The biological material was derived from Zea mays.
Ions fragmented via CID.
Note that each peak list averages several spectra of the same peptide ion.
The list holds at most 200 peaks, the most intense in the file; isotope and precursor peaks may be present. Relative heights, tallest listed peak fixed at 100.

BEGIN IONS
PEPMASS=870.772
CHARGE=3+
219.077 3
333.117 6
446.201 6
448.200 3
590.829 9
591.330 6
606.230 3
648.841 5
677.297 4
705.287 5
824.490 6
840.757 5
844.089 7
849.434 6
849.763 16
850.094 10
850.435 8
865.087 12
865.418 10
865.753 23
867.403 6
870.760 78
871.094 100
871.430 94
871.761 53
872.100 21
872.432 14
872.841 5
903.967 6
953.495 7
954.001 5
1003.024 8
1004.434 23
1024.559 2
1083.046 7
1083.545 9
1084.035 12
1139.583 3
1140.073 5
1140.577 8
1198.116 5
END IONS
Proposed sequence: M(+15.99)ANLC(+57.02)VVSSHTVN(+0.98)GVAELHSNILK 90%
Molecular formula: C110H184N32O37S2; Monoisotopic mass: 2609.2942 Da; Share of listed intensity explained: 85%; Residues the ladder does not order: M1-A2, S8-N13, G14-V15, A16-E17, L18-K24
Peaks accounted for: y7 (824.490), y9 (1024.559), y11²⁺ (590.829), y17²⁺ (903.967), y18²⁺ (953.495), y19²⁺ (1003.024), y20²⁺ (1083.046), y21²⁺ (1139.583), b2 (219.077), b3 (333.117), b4 (446.201), b5 (606.230), b6 (705.287), a6 (677.297), parent-CH4SO³⁺ (849.434), parent-NH3³⁺ (865.087), parent³⁺ (870.760), y11²⁺ 13C (591.330), parent-CH4SO³⁺ 13C (849.763), parent-CH4SO³⁺ 13C2 (850.094), parent-CH4SO³⁺ 13C3 (850.435), parent-NH3³⁺ 13C (865.418), parent-NH3³⁺ 13C2 (865.753), parent³⁺ 13C (871.094), parent³⁺ 13C2 (871.430), parent³⁺ 13C3 (871.761), y18²⁺ 13C (954.001), y20²⁺ 13C (1083.545), y20²⁺ 13C2 (1084.035), y21²⁺ 13C (1140.073), y21²⁺ 13C2 (1140.577)